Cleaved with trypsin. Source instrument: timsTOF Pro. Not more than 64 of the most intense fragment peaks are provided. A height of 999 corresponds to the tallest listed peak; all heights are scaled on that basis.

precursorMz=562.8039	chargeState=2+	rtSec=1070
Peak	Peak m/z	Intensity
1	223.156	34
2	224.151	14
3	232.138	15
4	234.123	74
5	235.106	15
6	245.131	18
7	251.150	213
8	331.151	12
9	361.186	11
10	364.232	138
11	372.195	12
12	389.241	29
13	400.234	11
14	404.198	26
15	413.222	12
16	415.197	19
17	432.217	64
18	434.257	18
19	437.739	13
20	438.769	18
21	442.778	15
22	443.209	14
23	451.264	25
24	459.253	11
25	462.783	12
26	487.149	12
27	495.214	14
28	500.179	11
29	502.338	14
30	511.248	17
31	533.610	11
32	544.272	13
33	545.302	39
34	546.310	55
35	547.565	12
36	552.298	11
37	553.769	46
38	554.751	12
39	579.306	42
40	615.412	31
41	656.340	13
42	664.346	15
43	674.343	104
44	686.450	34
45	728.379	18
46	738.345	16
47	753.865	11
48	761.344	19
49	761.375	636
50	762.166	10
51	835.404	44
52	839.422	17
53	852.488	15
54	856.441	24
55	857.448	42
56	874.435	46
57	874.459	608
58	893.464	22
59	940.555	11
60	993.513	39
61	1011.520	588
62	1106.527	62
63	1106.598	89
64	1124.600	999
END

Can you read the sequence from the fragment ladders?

The 2+ precursor at m/z 562.8039 corresponds to a neutral mass of 1123.593 Da.

Reading from the C-terminal end, the y series starts at water plus a proton (19.018):
y2 232.138: +213.120 = possibly G + R, or N + V (order not shown)
y3 361.186: +129.048 = E
y4 432.217: +71.031 = A
y5 545.302: +113.085 = L/I
y6 674.343: +129.041 = E
y7 761.375: +87.032 = S
y8 874.459: +113.084 = L/I
y9 1011.520: +137.061 = H
From the last y ion to the whole peptide (MH+): 113.08 = L/I

b ions: N-terminus first, starting mass one proton (1.007):
b2 251.150: +250.143 = possibly H + L/I (order not shown)
b3 364.232: +113.082 = L/I
b4 451.264: +87.032 = S
b(n) 893.464: +442.200 = a gap of unknown composition
Remainder from the last b ion to MH+ minus water: 213.13 = possibly G + R, or N + V (order not shown)

The steps fix LHLSELAE[gap 213.120], where a mass stands for residues that they leave open. L = Leu or Ile.

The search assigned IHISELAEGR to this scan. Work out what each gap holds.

GR accounts for the 213.120 gap (calc. 213.123).
The peptide's calculated mass is 1123.599 Da.

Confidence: 99%
Fragment assignments: 223.16 = a2, 232.14 = y2, 251.15 = b2, 361.19 = y3, 364.23 = b3, 415.20 = y4-NH3, 432.22 = y4, 437.74 = y8 2+, 443.21 = internal ELAE, 451.26 = b4, 545.30 = y5, 656.34 = y6-H2O, 674.34 = y6, 761.38 = y7, 856.44 = y8-H2O, 857.45 = y8-NH3, 874.46 = y8, 893.46 = b8, 993.51 = y9-H2O, 1011.52 = y9, 1124.60 = parent